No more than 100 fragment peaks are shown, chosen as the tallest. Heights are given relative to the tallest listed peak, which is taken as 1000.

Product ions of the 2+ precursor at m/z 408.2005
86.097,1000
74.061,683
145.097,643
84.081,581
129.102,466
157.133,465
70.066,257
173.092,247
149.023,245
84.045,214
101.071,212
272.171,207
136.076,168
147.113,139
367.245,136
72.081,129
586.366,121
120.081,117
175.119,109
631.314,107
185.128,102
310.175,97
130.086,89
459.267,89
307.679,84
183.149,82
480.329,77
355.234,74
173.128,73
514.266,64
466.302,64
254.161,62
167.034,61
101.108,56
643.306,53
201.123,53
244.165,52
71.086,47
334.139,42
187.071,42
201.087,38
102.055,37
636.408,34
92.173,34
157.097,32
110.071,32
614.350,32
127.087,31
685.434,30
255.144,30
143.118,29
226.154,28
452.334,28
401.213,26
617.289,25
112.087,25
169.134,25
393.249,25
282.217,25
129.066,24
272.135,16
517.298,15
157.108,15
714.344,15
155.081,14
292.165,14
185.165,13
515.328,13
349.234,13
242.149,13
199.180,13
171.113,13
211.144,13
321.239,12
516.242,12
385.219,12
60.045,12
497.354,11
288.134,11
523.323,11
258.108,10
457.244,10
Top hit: TAEGFYK (99%)
Mods: none
Theoretical neutral mass: 814.3861 Da
Explained intensity: 44%
Cleavages seen: 6 of 6
Protein match: Isocitrate lyase (aceA, B6EK68)
Position in protein: 262-268
Protein's organism: Aliivibrio salmonicida
Precursor neutral mass: 814.386 Da
Order taken from the database: none
Assigned peaks:
147.113: y1
310.175: y2
457.244: y3
514.266: y4
643.306: y5
714.344: y6
173.092: b2
129.102: y1-H2O
130.086: y1-NH3
292.165: y2-H2O
155.081: b2-H2O
74.061: a1
145.097: a2
258.108: AEG internal
334.139: EGF internal
84.045: imm(E-H2O)
84.081: imm(K-NH3)
101.108: imm(K)
102.055: imm(E)
120.081: imm(F)
136.076: imm(Y)
Looks chimeric with: RPLLQTDEPR (3+, m/z 408.90): y1 175.119, b2 254.161, y2 272.171, b3 367.245, y3 401.213, b4 480.329, y4 516.242, y5 617.289

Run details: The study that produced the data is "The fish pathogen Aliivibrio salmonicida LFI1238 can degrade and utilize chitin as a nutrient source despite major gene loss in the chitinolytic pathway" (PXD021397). Material from Aliivibrio salmonicida LFI1238 was analysed. The sample: strain: LFI1238; medium: minimal medium with 1% beta-chitin as sole carbon source; time: mid-exponential phase. The digest was prepared with trypsin. Tandem mass spectra were obtained on Q Exactive by means of HCD fragmentation.